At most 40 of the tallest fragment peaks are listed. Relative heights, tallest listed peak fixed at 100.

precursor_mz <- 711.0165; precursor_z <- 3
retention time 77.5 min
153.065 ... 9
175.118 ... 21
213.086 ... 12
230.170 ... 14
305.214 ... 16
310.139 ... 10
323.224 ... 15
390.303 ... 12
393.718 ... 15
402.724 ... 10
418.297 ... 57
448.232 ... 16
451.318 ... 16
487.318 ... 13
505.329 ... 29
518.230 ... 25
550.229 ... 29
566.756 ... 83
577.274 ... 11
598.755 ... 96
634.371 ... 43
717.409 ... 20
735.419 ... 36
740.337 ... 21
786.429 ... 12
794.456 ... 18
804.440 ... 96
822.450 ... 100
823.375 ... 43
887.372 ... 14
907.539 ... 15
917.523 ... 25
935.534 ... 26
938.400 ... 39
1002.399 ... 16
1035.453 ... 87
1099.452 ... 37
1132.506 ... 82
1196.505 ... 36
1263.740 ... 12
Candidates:
* (+304.21)-ISETSLPPDM(+15.99)YEC(+57.02)LR	confident
Chemical formula: C85[13C]7H148N20[15N]2O31S2; Calculated monoisotopic mass: 2130.0298 Da; Backbone bonds with an ion: 13 of 14; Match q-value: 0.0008; From protein: Lumican (LUM, P51884); Location: 316-330; Taxon: Homo sapiens; Observed mass: 2130.028 Da; Residues whose order the peaks leave open: C13-L14
Assigned peaks: [(822.450, "b5"), (598.755, "y9²⁺"), (804.440, "b5-H2O"), (1035.453, "y8-CH4SO"), (566.756, "y9-CH4SO²⁺"), (1132.506, "y9-CH4SO"), (418.297, "b1"), (823.375, "y6-CH4SO"), (634.371, "b3"), (938.400, "y7-CH4SO"), (1099.452, "y8"), (735.419, "b4"), (1196.505, "y9"), (505.329, "b2"), (550.229, "y8²⁺"), (935.534, "b6"), (518.230, "y8-CH4SO²⁺"), (917.523, "b6-H2O"), (175.118, "y1"), (740.337, "y5"), (717.409, "b4-H2O"), (794.456, "a5"), (305.214, "intact tag"), (448.232, "y3"), (1002.399, "y7"), (907.539, "a6"), (887.372, "y6"), (487.318, "b2-H2O"), (213.086, "internal PD"), (390.303, "a1"), (577.274, "y4"), (310.139, "internal PPD")]

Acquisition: Biological source: Homo sapiens. Cleaved with trypsin. Run on Orbitrap Exploris 480, fragmented with HCD.